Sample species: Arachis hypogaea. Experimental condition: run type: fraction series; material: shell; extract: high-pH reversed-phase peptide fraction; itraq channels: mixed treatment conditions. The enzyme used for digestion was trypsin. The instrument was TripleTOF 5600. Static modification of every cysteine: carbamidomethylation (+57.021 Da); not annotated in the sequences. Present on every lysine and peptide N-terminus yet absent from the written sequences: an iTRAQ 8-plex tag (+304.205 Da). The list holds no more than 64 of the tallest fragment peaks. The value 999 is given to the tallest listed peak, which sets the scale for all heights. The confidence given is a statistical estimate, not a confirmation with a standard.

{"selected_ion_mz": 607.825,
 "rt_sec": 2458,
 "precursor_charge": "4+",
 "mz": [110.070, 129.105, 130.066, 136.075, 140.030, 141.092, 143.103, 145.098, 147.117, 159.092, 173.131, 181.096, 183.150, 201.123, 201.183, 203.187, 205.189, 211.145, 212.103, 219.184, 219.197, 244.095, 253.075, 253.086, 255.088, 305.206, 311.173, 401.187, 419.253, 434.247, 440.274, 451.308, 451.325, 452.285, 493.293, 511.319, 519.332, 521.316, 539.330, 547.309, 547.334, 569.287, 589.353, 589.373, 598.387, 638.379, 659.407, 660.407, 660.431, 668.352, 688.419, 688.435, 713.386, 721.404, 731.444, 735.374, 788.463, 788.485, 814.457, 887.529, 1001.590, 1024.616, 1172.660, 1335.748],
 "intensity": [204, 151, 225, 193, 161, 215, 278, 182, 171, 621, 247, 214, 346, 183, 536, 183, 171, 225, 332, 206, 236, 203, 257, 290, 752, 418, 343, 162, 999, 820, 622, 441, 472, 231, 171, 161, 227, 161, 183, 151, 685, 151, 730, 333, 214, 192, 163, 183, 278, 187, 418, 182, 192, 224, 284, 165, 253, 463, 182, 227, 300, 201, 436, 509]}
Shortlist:
#1 NIGVATPTLQEWTDFK 90%
Chemical formula: C97[13C]14H174N26[15N]2O32; Intensity explained: 19%; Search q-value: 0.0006; Taxon: Arachis hypogaea; Observed mass: 2427.271 Da; Order not fixed by the main ion series: I2-G3, A5-W12, T13-D14
Matched peaks:
  451.325 y1
  598.387 y2
  814.457 y4
  419.253 b1
  589.353 b3
  688.435 b4
  660.431 a4
  159.092 imm. W